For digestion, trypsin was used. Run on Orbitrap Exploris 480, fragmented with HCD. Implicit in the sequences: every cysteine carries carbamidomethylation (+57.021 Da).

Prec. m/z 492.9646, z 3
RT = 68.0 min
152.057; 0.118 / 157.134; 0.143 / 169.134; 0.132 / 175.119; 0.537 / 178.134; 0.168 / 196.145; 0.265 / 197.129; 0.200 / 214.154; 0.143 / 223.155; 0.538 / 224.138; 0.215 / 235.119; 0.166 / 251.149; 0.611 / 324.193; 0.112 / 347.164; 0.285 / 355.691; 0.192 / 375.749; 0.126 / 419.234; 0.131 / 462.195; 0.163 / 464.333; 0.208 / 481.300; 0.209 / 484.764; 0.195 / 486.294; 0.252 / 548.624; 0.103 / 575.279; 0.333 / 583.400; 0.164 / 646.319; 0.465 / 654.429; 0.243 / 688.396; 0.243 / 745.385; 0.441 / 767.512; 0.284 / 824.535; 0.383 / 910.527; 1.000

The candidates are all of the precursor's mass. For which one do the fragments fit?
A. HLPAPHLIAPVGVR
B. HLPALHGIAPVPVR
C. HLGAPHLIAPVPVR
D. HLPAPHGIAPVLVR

Option D. Series b and y, matched ions: 5 for A, 4 for B, 3 for C and 9 for D.

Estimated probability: 0.99
Ion assignments:
251.149: b2
223.155: a2
175.119: y1
824.535: y8
767.512: y7
654.429: y6
481.300: y9^2
355.691: b7^2
583.400: y5
419.234: b4
375.749: y7-NH3^2